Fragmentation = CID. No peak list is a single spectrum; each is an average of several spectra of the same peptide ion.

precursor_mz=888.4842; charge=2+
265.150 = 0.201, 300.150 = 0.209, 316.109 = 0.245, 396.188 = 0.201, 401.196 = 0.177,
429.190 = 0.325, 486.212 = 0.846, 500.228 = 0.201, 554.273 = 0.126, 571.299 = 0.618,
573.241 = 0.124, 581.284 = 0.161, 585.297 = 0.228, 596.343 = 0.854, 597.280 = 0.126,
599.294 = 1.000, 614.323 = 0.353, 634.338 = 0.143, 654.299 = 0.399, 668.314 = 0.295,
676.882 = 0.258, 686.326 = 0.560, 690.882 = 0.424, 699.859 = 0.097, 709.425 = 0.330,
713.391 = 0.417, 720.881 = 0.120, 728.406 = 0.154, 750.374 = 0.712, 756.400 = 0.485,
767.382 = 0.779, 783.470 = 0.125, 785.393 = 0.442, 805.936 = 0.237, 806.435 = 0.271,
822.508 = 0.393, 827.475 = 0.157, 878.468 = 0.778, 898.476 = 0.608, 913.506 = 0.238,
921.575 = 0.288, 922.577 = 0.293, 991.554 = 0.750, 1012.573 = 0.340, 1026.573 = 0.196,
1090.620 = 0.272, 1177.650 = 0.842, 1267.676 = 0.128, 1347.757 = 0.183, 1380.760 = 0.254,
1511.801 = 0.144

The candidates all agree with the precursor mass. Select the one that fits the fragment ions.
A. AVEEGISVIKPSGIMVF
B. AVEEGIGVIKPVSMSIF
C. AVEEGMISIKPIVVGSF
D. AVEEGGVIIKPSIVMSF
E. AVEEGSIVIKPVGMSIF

A
Count of matched b and y ions: 23 for A, 7 for B, 5 for C, 5 for D and 15 for E.

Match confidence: very high
Fragment assignments:
599.294	b6
486.212	b5
1177.650	y11
767.382	b8-H2O
878.468	y8
991.554	y9
750.374	y7
571.299	a6
898.476	b9
686.326	b7
756.400	b15(2+)
785.393	b8
690.882	b14(2+)
429.190	b4
668.314	b7-H2O
1090.620	y10
806.435	b16(2+) 13C
1380.760	b14
316.109	int. EEG
805.936	b16(2+)
585.297	int. PSGIMV
300.150	b3
265.150	y2
396.188	y3
1026.573	b10
1347.757	y13
401.196	a4
581.284	b6-H2O
1511.801	b15
634.338	b13(2+)
1267.676	b13